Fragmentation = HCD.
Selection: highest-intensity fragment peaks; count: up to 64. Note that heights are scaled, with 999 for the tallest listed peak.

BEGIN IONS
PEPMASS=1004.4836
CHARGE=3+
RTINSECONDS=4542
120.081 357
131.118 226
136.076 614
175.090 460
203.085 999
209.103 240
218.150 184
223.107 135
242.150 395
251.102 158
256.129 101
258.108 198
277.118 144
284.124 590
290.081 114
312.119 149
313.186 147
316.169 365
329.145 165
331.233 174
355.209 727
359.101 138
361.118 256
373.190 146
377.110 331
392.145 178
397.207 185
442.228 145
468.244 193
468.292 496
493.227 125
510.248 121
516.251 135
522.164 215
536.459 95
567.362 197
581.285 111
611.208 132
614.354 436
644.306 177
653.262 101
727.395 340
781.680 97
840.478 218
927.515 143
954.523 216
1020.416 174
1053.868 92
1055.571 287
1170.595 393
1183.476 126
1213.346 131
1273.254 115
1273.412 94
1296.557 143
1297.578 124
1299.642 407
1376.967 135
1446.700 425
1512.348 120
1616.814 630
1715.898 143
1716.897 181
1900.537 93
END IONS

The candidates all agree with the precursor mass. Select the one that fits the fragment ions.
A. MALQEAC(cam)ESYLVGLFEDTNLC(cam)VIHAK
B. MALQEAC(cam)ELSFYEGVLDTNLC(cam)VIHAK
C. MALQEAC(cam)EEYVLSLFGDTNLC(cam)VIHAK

The answer is A. b and y ions matched in the spectrum: 19 for A, 12 for B and 12 for C.

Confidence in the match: 0.99
Fragment ions:
b2	203.085
y3	355.209
y14	1616.814
Imm-Y	136.076
y4	468.292
a2	175.090
y12	1446.700
y11	1299.642
int. LQ	242.150
y10	1170.595
b3	316.169
Imm-F	120.081
y6	727.395
int. C(cam)ES	377.110
y9	1055.571
int. EAC(cam)	361.118
int. HA	209.103
y7	840.478
y8	954.523
int. QE	258.108
y5	567.362
y2	218.150
y15 isotope	1716.897
int. FED	392.145
b6	644.306
b9	1020.416
int. QEA	329.145
int. SY	251.102
int. ALQ	313.186
int. LC(cam)V	373.190
int. ALQE	442.228
int. FE	277.118
y15	1715.898
b11	1296.557
int. C(cam)ES-H2O	359.101
int. SY-CO	223.107
b10	1183.476
int. ESYL	493.227
int. C(cam)VIH	510.248
int. C(cam)E	290.081